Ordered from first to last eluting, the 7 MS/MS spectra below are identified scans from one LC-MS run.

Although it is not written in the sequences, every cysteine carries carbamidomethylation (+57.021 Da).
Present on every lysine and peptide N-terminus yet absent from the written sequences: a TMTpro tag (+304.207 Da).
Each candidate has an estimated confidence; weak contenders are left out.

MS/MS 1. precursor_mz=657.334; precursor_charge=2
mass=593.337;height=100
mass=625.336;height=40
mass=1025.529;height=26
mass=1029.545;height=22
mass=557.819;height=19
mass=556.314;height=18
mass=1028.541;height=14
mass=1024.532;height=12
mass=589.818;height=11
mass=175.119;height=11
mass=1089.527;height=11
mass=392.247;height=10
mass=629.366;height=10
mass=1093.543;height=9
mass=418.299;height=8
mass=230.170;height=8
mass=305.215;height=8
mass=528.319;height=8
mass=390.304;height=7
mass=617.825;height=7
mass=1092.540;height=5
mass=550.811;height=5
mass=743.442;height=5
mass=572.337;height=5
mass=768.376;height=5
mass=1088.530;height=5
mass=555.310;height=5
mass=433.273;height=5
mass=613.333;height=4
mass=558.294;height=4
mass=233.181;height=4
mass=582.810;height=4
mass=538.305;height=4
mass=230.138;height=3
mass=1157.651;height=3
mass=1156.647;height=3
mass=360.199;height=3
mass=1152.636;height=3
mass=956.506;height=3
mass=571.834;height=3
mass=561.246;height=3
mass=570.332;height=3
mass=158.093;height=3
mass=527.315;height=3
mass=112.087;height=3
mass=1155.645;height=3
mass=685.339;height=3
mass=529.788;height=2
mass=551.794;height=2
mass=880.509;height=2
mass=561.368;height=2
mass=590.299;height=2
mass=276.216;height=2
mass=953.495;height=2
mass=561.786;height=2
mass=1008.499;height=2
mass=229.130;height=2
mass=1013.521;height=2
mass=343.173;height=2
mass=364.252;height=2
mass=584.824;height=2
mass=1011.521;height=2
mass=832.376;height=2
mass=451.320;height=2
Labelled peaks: y1 = 175.119, y3 = 360.199, b1 = 418.299, y1-17 = 158.093, y2-17 = 229.130, y3-17 = 343.173, y6-64 = 685.339, y7-64 = 832.376, b4-64 = 743.442, a1 = 390.304, precursor-64^2 = 625.336, R-17 immonium = 112.087, intact tag = 305.215
Peptide: LM[Oxidation]NQM[Oxidation]NAR
Chance of being right: 90%
Explained intensity: 20%
Backbone bonds with an ion: 3 of 7
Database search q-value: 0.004
Source protein: Hydroxysteroid dehydrogenase-like protein 2 (HSDL2, Q6YN16)
Organism: Homo sapiens
Order taken from the database: M2-M5, N6-A7

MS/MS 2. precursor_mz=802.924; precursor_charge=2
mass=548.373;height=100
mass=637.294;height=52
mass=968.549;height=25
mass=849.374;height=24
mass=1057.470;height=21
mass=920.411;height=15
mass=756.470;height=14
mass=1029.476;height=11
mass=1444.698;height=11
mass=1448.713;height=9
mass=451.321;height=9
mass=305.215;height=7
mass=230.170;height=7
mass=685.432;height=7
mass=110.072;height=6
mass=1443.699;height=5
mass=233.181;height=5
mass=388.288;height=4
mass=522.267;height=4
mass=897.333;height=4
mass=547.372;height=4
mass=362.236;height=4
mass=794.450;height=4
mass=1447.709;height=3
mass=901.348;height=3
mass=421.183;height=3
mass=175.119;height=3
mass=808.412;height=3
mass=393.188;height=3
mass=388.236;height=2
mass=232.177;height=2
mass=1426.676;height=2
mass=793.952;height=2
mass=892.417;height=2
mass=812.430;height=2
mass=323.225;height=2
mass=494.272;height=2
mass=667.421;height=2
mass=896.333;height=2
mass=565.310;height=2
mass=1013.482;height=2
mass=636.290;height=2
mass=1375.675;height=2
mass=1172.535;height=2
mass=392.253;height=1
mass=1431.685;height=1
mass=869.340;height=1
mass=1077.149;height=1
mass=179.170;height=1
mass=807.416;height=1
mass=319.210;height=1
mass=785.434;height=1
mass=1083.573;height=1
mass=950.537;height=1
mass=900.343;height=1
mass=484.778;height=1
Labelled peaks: y1 = 451.321, y2 = 548.373, y3 = 685.432, y4 = 756.470, y6 = 968.549, y6^2 = 484.778, y7 = 1083.573, b1 = 362.236, b2 = 522.267, b3 = 637.294, b5 = 849.374, b6 = 920.411, b7 = 1057.470, y3-18 = 667.421, y6-18 = 950.537, a2 = 494.272, a6 = 892.417, a7 = 1029.476, int PDAH = 421.183, H immonium = 110.072, intact tag = 305.215
Peptide: GCDPDAHPK
Chance of being right: 99%
Explained intensity: 75%
Backbone bonds with an ion: 7 of 8
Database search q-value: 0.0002
Source protein: WASH complex subunit 2C (WASHC2C, Q9Y4E1)
Organism: Homo sapiens
Order taken from the database: P4-D5

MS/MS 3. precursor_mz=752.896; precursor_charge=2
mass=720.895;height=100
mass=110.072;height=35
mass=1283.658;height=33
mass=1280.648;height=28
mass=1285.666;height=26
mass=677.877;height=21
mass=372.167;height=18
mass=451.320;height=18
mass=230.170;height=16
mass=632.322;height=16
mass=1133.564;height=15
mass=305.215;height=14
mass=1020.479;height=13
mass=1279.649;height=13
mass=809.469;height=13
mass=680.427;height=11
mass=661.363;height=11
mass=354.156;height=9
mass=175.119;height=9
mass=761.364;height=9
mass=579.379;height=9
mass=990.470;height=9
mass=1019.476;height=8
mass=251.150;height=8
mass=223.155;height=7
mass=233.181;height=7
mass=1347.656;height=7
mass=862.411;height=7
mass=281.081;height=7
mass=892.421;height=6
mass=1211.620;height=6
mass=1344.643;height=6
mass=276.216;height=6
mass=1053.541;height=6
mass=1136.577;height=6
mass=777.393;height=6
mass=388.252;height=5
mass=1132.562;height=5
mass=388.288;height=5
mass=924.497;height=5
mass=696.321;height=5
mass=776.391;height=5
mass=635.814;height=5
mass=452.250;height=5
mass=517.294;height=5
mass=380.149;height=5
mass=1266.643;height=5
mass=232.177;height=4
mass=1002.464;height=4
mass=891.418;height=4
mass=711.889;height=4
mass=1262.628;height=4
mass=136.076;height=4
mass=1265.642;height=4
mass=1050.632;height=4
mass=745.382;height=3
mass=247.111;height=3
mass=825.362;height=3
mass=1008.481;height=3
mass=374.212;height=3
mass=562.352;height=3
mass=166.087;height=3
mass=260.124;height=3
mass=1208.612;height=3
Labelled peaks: y1 = 451.320, y2 = 579.379, y3 = 680.427, y4 = 809.469, y5 = 924.497, y6 = 1053.541, b1 = 452.250, b3 = 696.321, b4 = 825.362, y2-17 = 562.352, b2-64 = 517.294, b3-64 = 632.322, b4-64 = 761.364, b5-64 = 862.411, b6-64 = 990.470, precursor-64^2 = 720.895, intact tag = 305.215
Peptide: M[Oxidation]EDETQK
Chance of being right: 90%
Explained intensity: 36%
Backbone bonds with an ion: 6 of 6
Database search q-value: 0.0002
Source protein: Phosphatidylinositol transfer protein beta isoform (PITPNB, P48739)
Organism: Homo sapiens
Order taken from the database: none

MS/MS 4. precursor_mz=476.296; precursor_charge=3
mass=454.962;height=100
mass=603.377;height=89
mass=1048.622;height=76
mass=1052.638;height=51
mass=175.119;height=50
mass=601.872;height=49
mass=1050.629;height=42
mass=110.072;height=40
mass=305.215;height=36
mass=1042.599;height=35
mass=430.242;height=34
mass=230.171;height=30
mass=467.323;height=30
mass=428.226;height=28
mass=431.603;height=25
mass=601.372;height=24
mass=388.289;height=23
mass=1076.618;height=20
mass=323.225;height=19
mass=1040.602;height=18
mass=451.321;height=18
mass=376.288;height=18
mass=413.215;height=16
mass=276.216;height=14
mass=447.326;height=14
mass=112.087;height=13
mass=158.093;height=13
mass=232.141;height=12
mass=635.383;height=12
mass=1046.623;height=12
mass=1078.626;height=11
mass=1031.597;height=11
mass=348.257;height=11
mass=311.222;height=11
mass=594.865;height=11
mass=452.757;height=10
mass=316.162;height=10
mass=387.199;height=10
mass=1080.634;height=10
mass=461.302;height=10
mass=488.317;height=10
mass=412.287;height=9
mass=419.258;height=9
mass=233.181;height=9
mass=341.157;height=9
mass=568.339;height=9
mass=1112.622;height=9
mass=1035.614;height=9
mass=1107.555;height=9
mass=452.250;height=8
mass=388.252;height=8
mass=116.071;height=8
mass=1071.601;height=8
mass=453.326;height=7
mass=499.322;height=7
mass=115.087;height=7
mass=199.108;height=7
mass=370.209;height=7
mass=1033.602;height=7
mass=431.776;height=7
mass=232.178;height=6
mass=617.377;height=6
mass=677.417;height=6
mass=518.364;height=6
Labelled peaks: y1 = 175.119, y2 = 232.141, y4 = 430.242, y5^2 = 431.776, y6^2 = 488.317, b1 = 452.250, b3^2 = 499.322, y1-17 = 158.093, y3-17 = 316.162, y4-17 = 413.215, precursor-64^3 = 454.962, R-17 immonium = 112.087, intact tag = 305.215
Peptide: M[Oxidation]LKPTGR
Chance of being right: 90%
Explained intensity: 25%
Backbone bonds with an ion: 5 of 6
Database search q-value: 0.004
Source protein: Exosome complex exonuclease RRP44 (DIS3, Q9Y2L1)
Organism: Homo sapiens
Order taken from the database: P4-T5

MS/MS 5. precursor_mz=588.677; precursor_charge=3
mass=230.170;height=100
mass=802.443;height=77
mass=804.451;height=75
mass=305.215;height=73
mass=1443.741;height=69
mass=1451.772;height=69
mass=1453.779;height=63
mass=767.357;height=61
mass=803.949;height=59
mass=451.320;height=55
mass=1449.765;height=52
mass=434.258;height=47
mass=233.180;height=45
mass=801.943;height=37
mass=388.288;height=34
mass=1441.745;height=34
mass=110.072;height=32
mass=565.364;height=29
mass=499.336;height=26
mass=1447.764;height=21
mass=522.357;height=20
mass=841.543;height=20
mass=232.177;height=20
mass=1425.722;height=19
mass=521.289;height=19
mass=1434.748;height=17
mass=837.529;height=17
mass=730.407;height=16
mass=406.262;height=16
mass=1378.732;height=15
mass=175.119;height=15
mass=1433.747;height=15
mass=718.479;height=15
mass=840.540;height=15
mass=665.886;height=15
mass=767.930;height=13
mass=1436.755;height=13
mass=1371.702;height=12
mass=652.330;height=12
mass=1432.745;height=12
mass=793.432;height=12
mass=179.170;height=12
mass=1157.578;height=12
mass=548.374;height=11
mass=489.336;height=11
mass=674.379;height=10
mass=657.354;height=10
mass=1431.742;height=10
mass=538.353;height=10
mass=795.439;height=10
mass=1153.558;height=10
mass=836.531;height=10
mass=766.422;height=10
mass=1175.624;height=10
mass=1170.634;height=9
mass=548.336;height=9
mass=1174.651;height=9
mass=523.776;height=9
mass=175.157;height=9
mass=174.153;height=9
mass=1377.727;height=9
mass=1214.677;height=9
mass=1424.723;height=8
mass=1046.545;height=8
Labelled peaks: y1 = 451.320, y2 = 565.364, y3^2 = 499.336, y6^2 = 665.886, b1 = 434.258, b2 = 521.289, b3 = 652.330, b4 = 767.357, b6^2 = 657.354, y2-17 = 548.336, a1 = 406.262, intact tag = 305.215
Peptide: ESMDKNK
Chance of being right: 90%
Explained intensity: 23%
Backbone bonds with an ion: 6 of 6
Order taken from the database: none

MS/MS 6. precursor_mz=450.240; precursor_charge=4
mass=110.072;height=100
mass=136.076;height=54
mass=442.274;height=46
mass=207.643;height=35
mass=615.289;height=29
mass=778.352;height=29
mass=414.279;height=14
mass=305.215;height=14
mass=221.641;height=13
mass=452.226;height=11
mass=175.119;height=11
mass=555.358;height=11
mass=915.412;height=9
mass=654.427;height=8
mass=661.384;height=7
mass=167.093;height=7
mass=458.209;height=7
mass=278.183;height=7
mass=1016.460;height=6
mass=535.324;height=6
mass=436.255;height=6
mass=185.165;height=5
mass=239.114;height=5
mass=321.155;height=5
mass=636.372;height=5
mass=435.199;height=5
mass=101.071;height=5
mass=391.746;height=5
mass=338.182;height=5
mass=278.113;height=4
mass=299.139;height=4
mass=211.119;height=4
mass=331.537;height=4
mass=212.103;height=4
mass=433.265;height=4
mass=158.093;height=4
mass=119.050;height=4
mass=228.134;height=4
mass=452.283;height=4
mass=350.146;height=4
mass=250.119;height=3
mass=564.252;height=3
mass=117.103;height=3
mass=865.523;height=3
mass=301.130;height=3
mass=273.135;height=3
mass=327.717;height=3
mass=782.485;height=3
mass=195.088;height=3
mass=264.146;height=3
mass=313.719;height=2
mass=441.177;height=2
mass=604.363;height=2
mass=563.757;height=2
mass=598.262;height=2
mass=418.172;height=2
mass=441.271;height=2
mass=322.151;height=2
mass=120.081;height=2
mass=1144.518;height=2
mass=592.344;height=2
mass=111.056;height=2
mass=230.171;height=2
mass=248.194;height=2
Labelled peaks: y1 = 175.119, y2 = 338.182, y3 = 452.226, y4 = 615.289, y5 = 778.352, y6 = 915.412, y6^2 = 458.209, y7 = 1016.460, y8 = 1144.518, b1 = 442.274, b1^2 = 221.641, b2 = 555.358, b2^2 = 278.183, b3 = 654.427, b3^2 = 327.717, b4 = 782.485, b4^2 = 391.746, y1-17 = 158.093, y2-17 = 321.155, y3-17 = 435.199, y4-17 = 598.262, y8-18^2 = 563.757, y8-17^2 = 564.252, b5-18 = 865.523, b5-18^2 = 433.265, a1 = 414.279, int TH-28 = 211.119, int VQ = 228.134, int TH = 239.114, int YN-28 = 250.119, int HY-28 = 273.135, int YN = 278.113, int HY = 301.130, int YYN = 441.177, Q immonium = 101.071, H immonium = 110.072, Y immonium = 136.076, intact tag = 305.215
Peptide: HLVQTHYYNYR
Chance of being right: 99%
Explained intensity: 78%
Backbone bonds with an ion: 10 of 10
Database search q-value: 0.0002
Source protein: Ribonuclease P protein subunit p40 (RPP40, O75818)
Organism: Homo sapiens
Order taken from the database: none

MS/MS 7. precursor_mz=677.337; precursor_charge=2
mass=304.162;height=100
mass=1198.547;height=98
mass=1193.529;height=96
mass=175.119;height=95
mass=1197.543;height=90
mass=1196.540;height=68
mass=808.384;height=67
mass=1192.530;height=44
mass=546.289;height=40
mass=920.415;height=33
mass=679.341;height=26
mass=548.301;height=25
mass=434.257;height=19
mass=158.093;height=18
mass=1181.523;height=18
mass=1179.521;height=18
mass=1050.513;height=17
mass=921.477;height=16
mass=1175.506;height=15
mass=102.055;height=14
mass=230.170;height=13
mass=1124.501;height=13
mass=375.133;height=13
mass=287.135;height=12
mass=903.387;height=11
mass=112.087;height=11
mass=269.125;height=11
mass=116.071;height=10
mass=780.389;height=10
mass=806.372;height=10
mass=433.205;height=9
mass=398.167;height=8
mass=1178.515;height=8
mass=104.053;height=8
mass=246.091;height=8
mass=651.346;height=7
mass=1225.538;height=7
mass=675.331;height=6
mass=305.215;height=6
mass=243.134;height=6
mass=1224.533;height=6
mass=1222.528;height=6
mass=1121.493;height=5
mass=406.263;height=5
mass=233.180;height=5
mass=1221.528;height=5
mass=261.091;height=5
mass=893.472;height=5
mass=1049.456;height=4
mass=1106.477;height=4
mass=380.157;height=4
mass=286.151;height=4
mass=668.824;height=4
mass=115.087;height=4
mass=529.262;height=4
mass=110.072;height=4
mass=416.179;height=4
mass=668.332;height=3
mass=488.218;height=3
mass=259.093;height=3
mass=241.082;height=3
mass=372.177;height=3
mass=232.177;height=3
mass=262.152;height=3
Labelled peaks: y1 = 175.119, y2 = 304.162, y3 = 433.205, y4 = 546.289, y5 = 675.331, y6 = 806.372, y7 = 920.415, b1 = 434.257, b2 = 548.301, b3 = 679.341, b4 = 808.384, b5 = 921.477, b6 = 1050.513, y1-17 = 158.093, y2-18 = 286.151, y2-17 = 287.135, y3-17 = 416.179, y4-17 = 529.262, y7-17 = 903.387, a1 = 406.263, a3 = 651.346, a4 = 780.389, a5 = 893.472, precursor-18^2 = 668.332, precursor-17^2 = 668.824, int EE-18 = 241.082, int EI = 243.134, int NM = 246.091, int EE = 259.093, int ME = 261.091, int EIE = 372.177, int NME = 375.133, int NMEI = 488.218, E immonium = 102.055, M immonium = 104.053, R-17 immonium = 112.087, intact tag = 305.215
Peptide: ENMEIEER
Chance of being right: 99%
Explained intensity: 53%
Backbone bonds with an ion: 7 of 7
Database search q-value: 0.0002
Source protein: SWI/SNF-related matrix-associated actin-dependent regulator of chromatin subfamily A member 1 (SMARCA1, P28370)
Organism: Homo sapiens
Order taken from the database: none

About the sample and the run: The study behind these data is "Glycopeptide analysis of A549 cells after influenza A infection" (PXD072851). Host proteins cross-linked to influenza A haemagglutinin were knocked down by siRNA in A549 cells, and the effect on the host proteome and on haemagglutinin glycosylation after infection was measured. Full proteome and glycopeptide-enriched samples were TMT-labelled, pooled and pre-fractionated before LC-MS/MS; these runs are full-proteome fractions of one TMT set. Digestion enzyme: trypsin. Fragmentation used: HCD.